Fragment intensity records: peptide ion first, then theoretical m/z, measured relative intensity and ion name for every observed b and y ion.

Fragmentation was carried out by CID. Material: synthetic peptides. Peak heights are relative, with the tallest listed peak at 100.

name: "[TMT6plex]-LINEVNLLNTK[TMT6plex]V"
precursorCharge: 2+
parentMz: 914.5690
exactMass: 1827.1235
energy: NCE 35
peakList:
  343.2543: 24  # b1
  456.3383: 25  # b2
  458.8051: 1  # y6²⁺
  475.3441: 36  # y2
  570.3813: 21  # b3
  576.3918: 100  # y3
  629.8820: 2  # y9²⁺
  686.9035: 2  # y10²⁺
  690.4348: 29  # y4
  699.4238: 65  # b4
  798.4922: 54  # b5
  803.5188: 25  # y5
  856.0295: 40  # b11²⁺
  916.6029: 16  # y6
  1025.6193: 50  # b7
  1030.6458: 31  # y7
  1129.7142: 21  # y8
  1138.7034: 49  # b8
  1252.7462: 18  # b9
  1258.7568: 8  # y9
  1353.7939: 5  # b10
  1372.7998: 21  # y10
  1485.8838: 13  # y11

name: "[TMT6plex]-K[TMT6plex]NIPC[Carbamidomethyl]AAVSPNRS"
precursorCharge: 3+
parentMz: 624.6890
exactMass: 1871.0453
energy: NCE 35
peakList:
  280.6430: 9  # y5²⁺
  294.2177: 8  # b1²⁺
  330.1772: 1  # y6²⁺
  351.2392: 86  # b2²⁺
  401.2143: 1  # y8²⁺
  407.7812: 100  # b3²⁺
  456.3076: 12  # b4²⁺
  473.2467: 14  # y4
  481.2296: 1  # y9²⁺
  529.7560: 22  # y10²⁺
  536.3229: 47  # b5²⁺
  560.2787: 38  # y5
  571.8414: 66  # b6²⁺
  586.2980: 5  # y11²⁺
  587.4281: 9  # b1
  607.3600: 44  # b7²⁺
  643.3195: 6  # y12²⁺
  656.8942: 49  # b8²⁺
  659.3471: 27  # y6
  700.4102: 42  # b9²⁺
  701.4710: 25  # b2
  730.3842: 27  # y7
  801.4213: 29  # y8
  805.9581: 5  # b11²⁺
  814.5551: 32  # b3
  961.4520: 12  # y9
  1058.5048: 90  # y10
  1171.5889: 3  # y11
  1285.6317: 3  # y12

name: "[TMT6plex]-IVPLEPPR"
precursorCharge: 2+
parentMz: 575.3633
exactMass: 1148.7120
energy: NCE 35
peakList:
  175.1190: 7  # y1
  272.1717: 1  # y2
  343.2543: 24  # b1
  369.2245: 79  # y3
  442.3227: 38  # b2
  652.4595: 7  # b4
  708.4039: 34  # y6
  781.5021: 100  # b5
  807.4723: 19  # y7
  878.5549: 1  # b6

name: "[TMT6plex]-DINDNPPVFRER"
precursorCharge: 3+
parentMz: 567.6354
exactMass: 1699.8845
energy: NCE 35
peakList:
  175.1190: 2  # y1
  345.1971: 3  # b1
  402.2298: 3  # y6²⁺
  450.7561: 22  # y7²⁺
  458.2812: 3  # b2
  507.7776: 100  # y8²⁺
  572.3242: 2  # b3
  607.3311: 1  # y4
  678.8546: 7  # y11²⁺
  687.3511: 48  # b4
  763.8937: 17  # b11²⁺
  801.3940: 15  # b5
  803.4523: 5  # y6

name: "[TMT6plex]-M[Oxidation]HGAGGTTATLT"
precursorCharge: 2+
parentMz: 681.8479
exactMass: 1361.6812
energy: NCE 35
peakList:
  377.2056: 8  # b1
  429.2105: 2  # b7²⁺
  479.7343: 10  # b8²⁺
  493.7487: 27  # y11²⁺
  506.2820: 38  # y5
  514.2645: 8  # b2
  515.2529: 35  # b9²⁺
  565.7767: 100  # b10²⁺
  571.2860: 2  # b3
  607.3297: 2  # y6
  622.3188: 80  # b11²⁺
  642.3231: 22  # b4
  664.3512: 50  # y7
  849.4312: 2  # y10
  857.4137: 2  # b7
  958.4614: 2  # b8
  1029.4985: 8  # b9

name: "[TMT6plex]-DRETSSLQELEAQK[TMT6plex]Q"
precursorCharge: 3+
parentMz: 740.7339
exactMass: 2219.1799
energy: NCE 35
peakList:
  315.6741: 2  # b3²⁺
  345.1971: 9  # b1
  352.2186: 2  # y4²⁺
  409.7139: 1  # b5²⁺
  453.2299: 4  # b6²⁺
  473.2820: 1  # y6²⁺
  501.2982: 2  # b2
  504.3343: 27  # y2
  509.7720: 7  # b7²⁺
  537.8033: 1  # y7²⁺
  573.8013: 38  # b8²⁺
  601.8326: 2  # y8²⁺
  630.3409: 7  # b3
  632.3929: 27  # y3
  638.3226: 100  # b9²⁺
  658.3746: 6  # y9²⁺
  694.8646: 63  # b10²⁺
  701.8906: 8  # y10²⁺
  703.4300: 51  # y4
  731.3885: 6  # b4
  745.4066: 4  # y11²⁺
  759.3859: 84  # b11²⁺
  794.9044: 45  # b12²⁺
  795.9305: 11  # y12²⁺
  818.4205: 3  # b5
  832.4726: 37  # y5
  858.9337: 42  # b13²⁺
  860.4517: 14  # y13²⁺
  905.4526: 4  # b6
  938.5023: 23  # y14²⁺
  945.5566: 19  # y6
  1018.5367: 8  # b7
  1037.5626: 14  # b14²⁺
  1074.5992: 9  # y7
  1146.5952: 6  # b8
  1202.6578: 2  # y8
  1275.6378: 6  # b9
  1388.7219: 2  # b10
  1517.7645: 2  # b11

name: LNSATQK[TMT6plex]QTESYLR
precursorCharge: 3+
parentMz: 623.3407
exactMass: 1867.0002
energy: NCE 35
peakList:
  228.1343: 8  # b2
  288.2030: 2  # y2
  315.1663: 3  # b3
  386.2034: 2  # b4
  451.2664: 5  # y3
  487.2511: 12  # b5
  538.2984: 15  # y4
  550.8167: 10  # b8²⁺
  601.3406: 11  # b9²⁺
  615.3097: 5  # b6
  627.3562: 5  # y8²⁺
  665.8618: 4  # b10²⁺
  667.3409: 19  # y5
  691.3855: 32  # y9²⁺
  741.9093: 63  # y10²⁺
  768.3887: 32  # y6
  777.4279: 36  # y11²⁺
  820.9439: 100  # y12²⁺
  847.4515: 6  # b13²⁺
  877.9653: 18  # y13²⁺
  896.4472: 22  # y7
  972.5676: 1  # b7

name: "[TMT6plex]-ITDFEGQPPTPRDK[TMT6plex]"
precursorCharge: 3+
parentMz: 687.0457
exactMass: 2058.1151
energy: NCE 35
peakList:
  343.2543: 10  # b1
  372.7319: 4  # y4²⁺
  376.2757: 22  # y1
  444.3019: 4  # b2
  491.3027: 3  # y2
  520.3085: 28  # y7²⁺
  559.3289: 52  # b3
  584.3378: 2  # y8²⁺
  612.8485: 33  # y9²⁺
  647.4038: 2  # y3
  677.3698: 6  # y10²⁺
  706.3973: 7  # b4
  744.4565: 2  # y4
  750.9041: 100  # y11²⁺
  784.9172: 1  # b12²⁺
  808.4175: 14  # y12²⁺
  835.4399: 19  # b5
  842.4306: 21  # b13²⁺
  858.9413: 53  # y13²⁺
  892.4614: 5  # b6
  942.5570: 13  # y6
  1020.5200: 25  # b7
  1039.6097: 11  # y7
  1315.6731: 1  # b10

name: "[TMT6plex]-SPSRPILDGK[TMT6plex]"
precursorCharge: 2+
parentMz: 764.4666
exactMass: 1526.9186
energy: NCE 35
peakList:
  317.2022: 6  # b1
  376.2757: 3  # y1
  433.2972: 93  # y2
  434.2661: 12  # b6²⁺
  501.2870: 2  # b3
  548.3242: 38  # y3
  606.3691: 9  # y9²⁺
  657.3881: 9  # b4
  661.4082: 2  # y4
  754.4409: 4  # b5
  867.5250: 2  # b6
  871.5450: 19  # y6
  980.6090: 4  # b7
  1095.6360: 100  # b8
  1152.6575: 2  # b9
  1211.7310: 6  # y9

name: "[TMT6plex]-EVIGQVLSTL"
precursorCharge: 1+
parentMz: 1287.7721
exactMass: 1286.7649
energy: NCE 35
peakList:
  359.2128: 2  # b1
  458.2812: 14  # b2
  571.3653: 25  # b3
  628.3867: 10  # b4
  756.4453: 63  # b5
  830.4982: 2  # y8
  855.5137: 89  # b6
  929.5666: 2  # y9
  968.5978: 100  # b7
  1055.6299: 53  # b8
  1156.6775: 20  # b9